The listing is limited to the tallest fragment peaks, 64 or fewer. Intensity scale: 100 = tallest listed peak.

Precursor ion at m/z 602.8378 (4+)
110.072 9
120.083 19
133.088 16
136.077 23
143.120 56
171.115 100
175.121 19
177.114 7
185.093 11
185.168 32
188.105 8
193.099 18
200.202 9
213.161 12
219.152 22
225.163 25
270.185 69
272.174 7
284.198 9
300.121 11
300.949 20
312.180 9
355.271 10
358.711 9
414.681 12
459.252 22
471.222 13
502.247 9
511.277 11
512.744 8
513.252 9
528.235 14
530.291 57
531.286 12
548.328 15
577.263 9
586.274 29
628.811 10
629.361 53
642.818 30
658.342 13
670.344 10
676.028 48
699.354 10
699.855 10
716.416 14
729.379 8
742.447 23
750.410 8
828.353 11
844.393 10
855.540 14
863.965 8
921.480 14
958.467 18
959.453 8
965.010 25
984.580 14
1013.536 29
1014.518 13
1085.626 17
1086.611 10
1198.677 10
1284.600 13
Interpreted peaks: {"y1 +R": 175.121, "y2 +H": 312.180, "y3 +F": 459.252, "y4 +A": 530.291, "y5 +V": 629.361, "y6 +L": 742.447, "y8 +EL": 984.580, "y9 +T": 1085.626, "y16²⁺": 965.010, "y17²⁺ +P": 1013.536, "y17³⁺": 676.028, "b2 +VA": 171.115, "b3 +V": 270.185, "a2": 143.120, "PS internal": 185.093, "VL-CO internal": 185.168, "VL internal": 213.161, "PSD internal": 300.121, "PSDLD internal": 528.235, "imm(H)": 110.072, "imm(F)": 120.083, "imm(Y)": 136.077}
Call: VAVLPSDLDYHLTELLVAFHR
Probability: 99%
Modifications: none
Chemical formula: C112H174N28O31
Mass error: +13.3 ppm
Intensity explained: 56%
Cleavages seen: 12 of 20
Order not shown by the fragments: V1-A2, S6-L12, E14-L15

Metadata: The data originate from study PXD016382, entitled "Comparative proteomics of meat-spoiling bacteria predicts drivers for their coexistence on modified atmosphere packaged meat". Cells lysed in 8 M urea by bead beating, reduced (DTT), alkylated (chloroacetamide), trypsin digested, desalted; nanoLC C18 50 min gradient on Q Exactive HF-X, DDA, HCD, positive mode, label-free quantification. Sample details: material: bacterial cells; medium: meat simulation medium; time: exponential growth phase. Digested with trypsin. Precursors were fragmented using HCD; instrument: Q Exactive HF-X.